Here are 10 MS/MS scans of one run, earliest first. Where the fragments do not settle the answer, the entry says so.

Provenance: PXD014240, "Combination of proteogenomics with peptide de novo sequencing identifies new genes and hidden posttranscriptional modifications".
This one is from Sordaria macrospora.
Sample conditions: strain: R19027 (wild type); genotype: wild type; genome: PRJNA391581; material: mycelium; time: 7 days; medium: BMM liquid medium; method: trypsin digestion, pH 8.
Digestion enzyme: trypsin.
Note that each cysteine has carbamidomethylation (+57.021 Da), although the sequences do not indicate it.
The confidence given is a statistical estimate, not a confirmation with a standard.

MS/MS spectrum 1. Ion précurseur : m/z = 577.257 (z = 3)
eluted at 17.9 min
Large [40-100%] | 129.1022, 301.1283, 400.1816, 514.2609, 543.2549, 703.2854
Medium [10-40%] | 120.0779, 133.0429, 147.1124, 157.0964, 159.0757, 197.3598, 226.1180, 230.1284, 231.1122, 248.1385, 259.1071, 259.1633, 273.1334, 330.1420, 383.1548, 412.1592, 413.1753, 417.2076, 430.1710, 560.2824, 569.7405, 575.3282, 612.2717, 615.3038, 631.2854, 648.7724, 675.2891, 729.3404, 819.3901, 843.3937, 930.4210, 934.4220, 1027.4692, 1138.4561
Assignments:
F immonium	120.0779
y1-H2O+	129.1022
y1+	147.1124
a2+	248.1385
b2-NH3+	259.1071
b3-NH3+	330.1420
int(EWN-H2O)	412.1592
int(EWN)	430.1710
y9++	569.7405
y4+	575.3282
b7-H2O+	631.2854
y11++	648.7724
y6+	819.3901
y7+	934.4220
y9+	1138.4561
Sequences that fit:
#1 QFASSAGM(+15.99)DDEWNKK, very likely, 90%
PTMs: oxidation on M8
Explained intensity: 31%
Order not fixed by the main ion series: Q1-S4, S5-A6, G7-M8, D10-E11, W12-K14

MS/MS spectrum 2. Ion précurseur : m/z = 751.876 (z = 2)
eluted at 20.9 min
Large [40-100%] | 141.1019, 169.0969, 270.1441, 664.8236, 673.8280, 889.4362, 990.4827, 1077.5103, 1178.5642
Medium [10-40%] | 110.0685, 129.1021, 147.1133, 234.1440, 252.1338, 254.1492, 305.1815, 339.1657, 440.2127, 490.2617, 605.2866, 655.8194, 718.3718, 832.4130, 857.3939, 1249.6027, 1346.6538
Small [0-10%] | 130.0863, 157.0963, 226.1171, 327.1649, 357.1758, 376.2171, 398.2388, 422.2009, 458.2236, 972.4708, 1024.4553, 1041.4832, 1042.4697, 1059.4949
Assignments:
a2+	129.1021
y1-NH3+	130.0863
int(PA-CO)	141.1019
y1+	147.1133
b2+	157.0963
int(PA)	169.0969
y2+	234.1440
int(PAT-H2O)	252.1338
b3+	254.1492
int(PAT)	270.1441
y3+	305.1815
int(PATS)	357.1758
y4+	376.2171
int(PATST)	458.2236
y5+	490.2617
y6+	605.2866
y14-H2O++	664.8236
y14++	673.8280
y7+	718.3718
y8+	832.4130
y9+	889.4362
y10-H2O+	972.4708
y10+	990.4827
y11-H2O+	1059.4949
y11+	1077.5103
y12+	1178.5642
y13+	1249.6027
y14+	1346.6538
Sequences that fit:
#1 GVPATSTGNLN(+0.98)NAASK, very likely, 95%
PTMs: deamidation on N11
Explained intensity: 89%
Order not fixed by the main ion series: G1-V2

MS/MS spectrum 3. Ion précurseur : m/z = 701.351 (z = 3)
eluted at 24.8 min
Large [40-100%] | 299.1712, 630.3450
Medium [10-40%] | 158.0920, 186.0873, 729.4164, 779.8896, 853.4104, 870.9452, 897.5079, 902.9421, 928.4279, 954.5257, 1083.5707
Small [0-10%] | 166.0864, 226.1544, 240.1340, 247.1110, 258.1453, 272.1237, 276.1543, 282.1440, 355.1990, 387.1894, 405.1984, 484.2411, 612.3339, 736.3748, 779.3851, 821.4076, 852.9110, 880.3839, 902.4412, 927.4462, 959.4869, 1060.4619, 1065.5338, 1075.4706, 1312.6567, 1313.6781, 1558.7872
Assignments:
a2+	158.0920
b2+	186.0873
int(PK)	226.1544
int(VM(+15.99))	247.1110
y2-H2O+	258.1453
y2+	276.1543
b3-NH3+	282.1440
b3+	299.1712
int(PKE)	355.1990
y3-H2O+	387.1894
y3+	405.1984
int(PKEE)	484.2411
y5-H2O+	612.3339
y5+	630.3450
y6+	729.4164
y15++	779.3851
y16++	852.9110
y8+	897.5079
y17++	902.4412
y9+	954.5257
y10+	1083.5707
y12+	1312.6567
Sequences that fit:
#1 NAIVM(+15.99)SSATQEGPAVPKEEK, near certain, 99%
PTMs: oxidation on M5
Explained intensity: 72%
Order not fixed by the main ion series: N1-A2, S6-A8, T9-Q10, P13-A14, P16-K17, E19-K20

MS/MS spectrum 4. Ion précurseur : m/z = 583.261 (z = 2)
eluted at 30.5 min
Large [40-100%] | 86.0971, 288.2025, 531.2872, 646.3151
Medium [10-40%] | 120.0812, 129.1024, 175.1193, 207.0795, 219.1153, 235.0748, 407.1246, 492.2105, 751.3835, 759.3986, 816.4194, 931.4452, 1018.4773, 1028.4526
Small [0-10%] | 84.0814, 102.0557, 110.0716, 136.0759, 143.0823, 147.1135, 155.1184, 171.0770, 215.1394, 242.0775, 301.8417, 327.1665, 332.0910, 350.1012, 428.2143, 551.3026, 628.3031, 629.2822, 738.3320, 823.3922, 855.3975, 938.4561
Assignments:
L/I immonium	86.0971
b2-CH4SO+	171.0770
y1+	175.1193
a2+	207.0795
b2+	235.0748
y2+	288.2025
b3-H2O+	332.0910
b3+	350.1012
b4+	407.1246
y5+	531.2872
y6-H2O+	628.3031
y6-NH3+	629.2822
y6+	646.3151
y7+	759.3986
y8+	816.4194
y9+	931.4452
y10+	1018.4773
Sequences that fit:
#1 M(+15.99)SDGLN(+0.98)GADLR, near certain, 99%
PTMs: oxidation on M1 and deamidation on N6
Explained intensity: 71%
Order not fixed by the main ion series: G7-D9

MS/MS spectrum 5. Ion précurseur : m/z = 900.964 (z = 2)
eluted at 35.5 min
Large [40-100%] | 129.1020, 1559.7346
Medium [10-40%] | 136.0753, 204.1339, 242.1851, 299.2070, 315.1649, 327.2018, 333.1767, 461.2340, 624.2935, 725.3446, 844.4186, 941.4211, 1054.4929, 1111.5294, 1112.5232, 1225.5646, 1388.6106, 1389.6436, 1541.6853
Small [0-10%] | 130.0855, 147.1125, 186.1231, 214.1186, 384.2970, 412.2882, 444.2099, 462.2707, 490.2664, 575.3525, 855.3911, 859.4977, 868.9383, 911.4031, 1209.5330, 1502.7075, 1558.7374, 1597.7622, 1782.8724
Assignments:
y1-H2O+	129.1020
y1-NH3+	130.0855
Y immonium	136.0753
y1+	147.1125
y2-H2O+	186.1231
y2+	204.1339
b2+	242.1851
b3+	299.2070
y3-H2O+	315.1649
y3+	333.1767
a4+	384.2970
b4+	412.2882
y4-NH3+	444.2099
y4+	461.2340
int(KGLY)	462.2707
b5+	575.3525
y5+	624.2935
y6+	725.3446
b8+	859.4977
y8+	941.4211
y9+	1054.4929
y10+	1111.5294
y10+ isotope	1112.5232
y11+	1225.5646
y12+	1388.6106
y14-NH3+	1541.6853
y14+	1558.7374
y14+ isotope	1559.7346
Sequences that fit:
#1 IKGLYNGLSETYQEGK selected as M+1, near certain, 99%
PTMs: none
Explained intensity: 78%
Order not fixed by the main ion series: I1-K2, S9-E10

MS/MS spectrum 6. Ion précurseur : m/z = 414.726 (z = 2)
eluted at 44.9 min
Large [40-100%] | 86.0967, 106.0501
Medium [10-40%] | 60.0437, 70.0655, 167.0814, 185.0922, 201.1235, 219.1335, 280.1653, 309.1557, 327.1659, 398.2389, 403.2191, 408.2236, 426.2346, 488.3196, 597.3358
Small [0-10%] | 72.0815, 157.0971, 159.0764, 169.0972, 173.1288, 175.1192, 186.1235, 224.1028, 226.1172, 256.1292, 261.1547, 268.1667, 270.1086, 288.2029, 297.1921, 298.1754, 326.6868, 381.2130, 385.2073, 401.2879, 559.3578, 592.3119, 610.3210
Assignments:
S immonium	60.0437
P immonium	70.0655
V immonium	72.0815
L/I immonium	86.0967
y1+	106.0501
int(PS-CO)	157.0971
b2+	159.0764
int(PS-H2O)	167.0814
int(PA)	169.0972
int(PS)	185.0922
y2-H2O+	201.1235
y2+	219.1335
int(GPA)	226.1172
b3+	256.1292
int(PAV)	268.1667
int(PSL-H2O)	280.1653
int(PSL)	298.1754
b4-H2O+	309.1557
b4+	327.1659
y4-H2O+	385.2073
a5+	398.2389
y4+	403.2191
b5-H2O+	408.2236
b5+	426.2346
b7-H2O+	592.3119
b7+	610.3210
Sequences that fit:
#1 TGPAVPSLS, near certain, 99%
PTMs: none
Explained intensity: 82%
Order not fixed by the main ion series: T1-G2, P6-S7

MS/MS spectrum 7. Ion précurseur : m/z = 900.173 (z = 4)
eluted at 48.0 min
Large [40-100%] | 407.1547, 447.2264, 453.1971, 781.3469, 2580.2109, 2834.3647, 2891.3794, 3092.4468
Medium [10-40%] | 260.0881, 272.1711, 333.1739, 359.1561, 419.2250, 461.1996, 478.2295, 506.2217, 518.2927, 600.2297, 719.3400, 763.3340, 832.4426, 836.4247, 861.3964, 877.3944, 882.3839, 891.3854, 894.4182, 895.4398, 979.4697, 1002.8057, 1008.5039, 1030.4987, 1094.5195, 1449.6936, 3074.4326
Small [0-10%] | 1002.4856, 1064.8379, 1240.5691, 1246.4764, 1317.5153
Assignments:
int(SGD)	260.0881
y3+	333.1739
int(SGDV)	359.1561
b4+	407.1547
a5+	478.2295
b5+	506.2217
y5+	518.2927
y8+	832.4426
y17-NH3++	861.3964
y9+	979.4697
y30+++	1002.4856
y10+	1094.5195
y14+	1449.6936
y25+	2580.2109
y31-H2O+	3074.4326
y31+	3092.4468
Sequences that fit:
#1 FSGDVSN(+0.98)GPGVTSGLREPTSSDGANIDM(+15.99)SNIGKGEK, toss-up, 40%
#2 anything else, toss-up, 60%

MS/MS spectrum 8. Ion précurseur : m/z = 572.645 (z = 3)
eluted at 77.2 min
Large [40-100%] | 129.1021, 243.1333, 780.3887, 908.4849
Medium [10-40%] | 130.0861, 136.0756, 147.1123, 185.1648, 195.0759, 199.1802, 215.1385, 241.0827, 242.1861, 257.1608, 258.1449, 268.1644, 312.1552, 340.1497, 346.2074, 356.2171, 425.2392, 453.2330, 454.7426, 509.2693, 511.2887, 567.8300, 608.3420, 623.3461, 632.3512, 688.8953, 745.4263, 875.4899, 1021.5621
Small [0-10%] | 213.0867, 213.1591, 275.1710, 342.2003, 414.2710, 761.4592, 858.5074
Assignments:
y1-H2O+	129.1021
y1-NH3+	130.0861
Y immonium	136.0756
y1+	147.1123
int(VI-CO)	185.1648
a2+	213.0867
int(VI)	213.1591
int(IE-CO)	215.1385
b2+	241.0827
int(LK)	242.1861
int(IE)	243.1333
y2-H2O+	257.1608
y2-NH3+	258.1449
y2+	275.1710
a3+	312.1552
b3+	340.1497
int(EVI)	342.2003
y3+	346.2074
int(IEI)	356.2171
a4+	425.2392
b4+	453.2330
y8++	454.7426
y4+	509.2693
y9++	511.2887
y10++	567.8300
y5+	608.3420
y11-H2O++	623.3461
y11++	632.3512
y12++	688.8953
y7+	780.3887
y8+	908.4849
y9+	1021.5621
Sequences that fit:
#1 (-18.01)-EEVIEILKGDVYAQK, likely, 75%
#2 anything else, long shot, 25%

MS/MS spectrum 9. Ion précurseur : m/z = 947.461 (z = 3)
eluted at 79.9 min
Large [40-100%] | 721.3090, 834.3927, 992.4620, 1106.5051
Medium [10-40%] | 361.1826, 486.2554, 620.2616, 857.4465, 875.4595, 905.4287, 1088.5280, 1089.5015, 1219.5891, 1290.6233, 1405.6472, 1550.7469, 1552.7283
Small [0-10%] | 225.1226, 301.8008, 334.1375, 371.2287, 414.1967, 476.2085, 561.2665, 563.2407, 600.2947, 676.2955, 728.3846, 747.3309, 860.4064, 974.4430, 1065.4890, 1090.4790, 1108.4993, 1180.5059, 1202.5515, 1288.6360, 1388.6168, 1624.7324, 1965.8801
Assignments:
int(AFD)	334.1375
y3+	361.1826
int(DAIN)	414.1967
y4+	476.2085
int(PSSAAF)	561.2665
y5+	563.2407
y6+	620.2616
y7+	721.3090
y8+	834.3927
y9+	905.4287
y10-H2O+	974.4430
y10+	992.4620
y11+	1106.5051
y12-NH3+	1202.5515
y12+	1219.5891
y13+	1290.6233
y14-NH3+	1388.6168
y14+	1405.6472
b14+	1550.7469
y15+	1552.7283
Sequences that fit:
#1 (+43.01)-SLKNNKFPSSAAFDAINSALTGSDADR, likely, 65%
#2 SLK(+43.01)NNKFPSSAAFDAINSALTGSDADR, long shot, 10%
#3 SLKNNK(+43.01)FPSSAAFDAINSALTGSDADR, long shot, 5%
#4 anything else, long shot, 20%
These differ only in where the modification sits.

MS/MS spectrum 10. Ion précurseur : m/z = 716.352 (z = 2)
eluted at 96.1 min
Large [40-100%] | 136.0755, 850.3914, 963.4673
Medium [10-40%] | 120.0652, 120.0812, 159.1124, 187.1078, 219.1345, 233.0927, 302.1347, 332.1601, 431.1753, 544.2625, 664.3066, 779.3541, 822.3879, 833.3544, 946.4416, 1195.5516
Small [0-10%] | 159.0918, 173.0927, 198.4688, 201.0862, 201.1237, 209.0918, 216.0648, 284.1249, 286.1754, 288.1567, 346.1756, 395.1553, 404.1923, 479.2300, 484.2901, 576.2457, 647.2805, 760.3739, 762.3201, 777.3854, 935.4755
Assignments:
y1+	120.0652
F immonium	120.0812
Y immonium	136.0755
W immonium	159.0918
int(SV-CO)	159.1124
int(SV)	187.1078
y2-H2O+	201.1237
y2+	219.1345
y3-H2O+	288.1567
int(PYA)	332.1601
int(AFNA)	404.1923
int(PYAF)	479.2300
int(PYAFNA)	664.3066
b6-NH3+	762.3201
b6+	779.3541
b7+	850.3914
a8+	935.4755
b8-NH3+	946.4416
b8+	963.4673
b10-H2O+	1195.5516
Sequences that fit:
#1 WPYAFNAIYSVT, very likely, 90%
PTMs: none
Explained intensity: 68%
Order not fixed by the main ion series: W1-N6, Y9-S10